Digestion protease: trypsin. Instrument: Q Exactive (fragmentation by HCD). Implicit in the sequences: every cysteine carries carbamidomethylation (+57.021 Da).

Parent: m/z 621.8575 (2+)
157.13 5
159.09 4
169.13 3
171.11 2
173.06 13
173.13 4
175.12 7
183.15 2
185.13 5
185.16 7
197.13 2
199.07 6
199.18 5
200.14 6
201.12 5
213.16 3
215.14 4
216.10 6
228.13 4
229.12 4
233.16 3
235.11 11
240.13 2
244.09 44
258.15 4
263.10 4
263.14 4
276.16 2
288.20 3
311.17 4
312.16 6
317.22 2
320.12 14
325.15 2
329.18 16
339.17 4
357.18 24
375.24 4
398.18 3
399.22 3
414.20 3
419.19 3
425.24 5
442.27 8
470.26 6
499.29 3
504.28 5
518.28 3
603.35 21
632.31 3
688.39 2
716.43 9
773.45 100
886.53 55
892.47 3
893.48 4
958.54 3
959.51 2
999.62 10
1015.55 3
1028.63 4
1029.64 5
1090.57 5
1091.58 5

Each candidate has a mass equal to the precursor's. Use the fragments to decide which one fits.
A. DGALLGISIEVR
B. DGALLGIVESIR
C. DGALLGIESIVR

B, which is DGALLGIVESIR.

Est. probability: 99%
Annotation: 157.13 = AL-CO internal, 171.11 = LG internal, 173.06 = b2, 173.13 = SI-CO internal, 175.12 = y1, 185.13 = AL internal, 185.16 = IV-CO internal, 201.12 = SI internal, 213.16 = IV internal, 216.10 = a3, 229.12 = VE internal, 244.09 = b3, 288.20 = y2, 329.18 = a4, 339.17 = b4-H2O, 357.18 = b4, 375.24 = y3, 399.22 = GIVE internal, 442.27 = a5, 470.26 = b5, 504.28 = y4, 603.35 = y5, 716.43 = y6, 773.45 = y7, 886.53 = y8, 999.62 = y9